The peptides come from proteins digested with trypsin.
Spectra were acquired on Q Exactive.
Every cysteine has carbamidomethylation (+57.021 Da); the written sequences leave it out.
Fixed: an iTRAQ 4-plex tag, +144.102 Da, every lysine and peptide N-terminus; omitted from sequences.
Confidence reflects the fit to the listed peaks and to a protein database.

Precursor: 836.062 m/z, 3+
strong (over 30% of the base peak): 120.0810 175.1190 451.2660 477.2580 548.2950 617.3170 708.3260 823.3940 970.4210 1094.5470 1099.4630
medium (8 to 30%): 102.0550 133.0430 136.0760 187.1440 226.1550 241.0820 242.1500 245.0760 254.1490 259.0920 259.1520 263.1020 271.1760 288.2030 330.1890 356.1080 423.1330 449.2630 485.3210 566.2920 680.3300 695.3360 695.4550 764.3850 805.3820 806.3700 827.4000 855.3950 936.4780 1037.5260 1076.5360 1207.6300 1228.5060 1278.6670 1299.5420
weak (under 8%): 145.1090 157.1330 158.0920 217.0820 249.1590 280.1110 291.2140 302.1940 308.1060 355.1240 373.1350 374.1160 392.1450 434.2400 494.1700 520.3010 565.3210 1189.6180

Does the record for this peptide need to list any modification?
No modifications to list.

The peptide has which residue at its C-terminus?
The residue is arginine (R).

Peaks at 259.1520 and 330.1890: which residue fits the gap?
The separation is 71.0370, consistent with alanine (A) at residue mass 71.0371.

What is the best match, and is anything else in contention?
NAFACFDEEAIGTIQEDYLR
Certainty: 0.99

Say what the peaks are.
y1 +R at 175.1190, y2 +L at 288.2030, y3 +Y at 451.2660, y4 +D at 566.2920, y5 +E at 695.3360, y6 +Q at 823.3940, y7 +I at 936.4780, y8 +T at 1037.5260, y9 +G at 1094.5470, y10 +I at 1207.6300, y11 +A at 1278.6670, b1 +N at 259.1520, b2 +A at 330.1890, b3 +F at 477.2580, b4 +A at 548.2950, b5 +C at 708.3260, b6 +F at 855.3950, b7 +D at 970.4210, b8 +E at 1099.4630, b9 +E at 1228.5060, b10 +A at 1299.5420, y1-NH3 at 158.0920, y2-NH3 at 271.1760, y3-NH3 at 434.2400, y6-H2O at 805.3820, y6-NH3 at 806.3700, y9-H2O at 1076.5360, y10-H2O at 1189.6180, a2 at 302.1940, a3 at 449.2630, a4 at 520.3010, a5 at 680.3300, a6 at 827.4000, int(DE-CO) at 217.0820, int(EE-H2O) at 241.0820, int(IQ) at 242.1500, int(DE) at 245.0760, int(EE) at 259.0920, int(FD) at 263.1020, int(CF-CO) at 280.1110, int(CF) at 308.1060, int(QED-H2O) at 355.1240, int(DEE-H2O) at 356.1080, int(QED) at 373.1350, int(DEE) at 374.1160, int(FDE) at 392.1450, int(CFD) at 423.1330, int(ACFD) at 494.1700, imm. E at 102.0550, imm. F at 120.0810, imm. C(cam) at 133.0430, imm. Y at 136.0760, cleaved tag at 145.1090

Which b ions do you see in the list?
b1, b2, b3, b4, b5, b6, b7, b8, b9 and b10.

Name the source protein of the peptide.
Myosin, light chain 12A, regulatory, non-sarcomeric (Myl12a, Q6ZWQ9), residues 105 to 124; it is shared, with other genes numbering 3.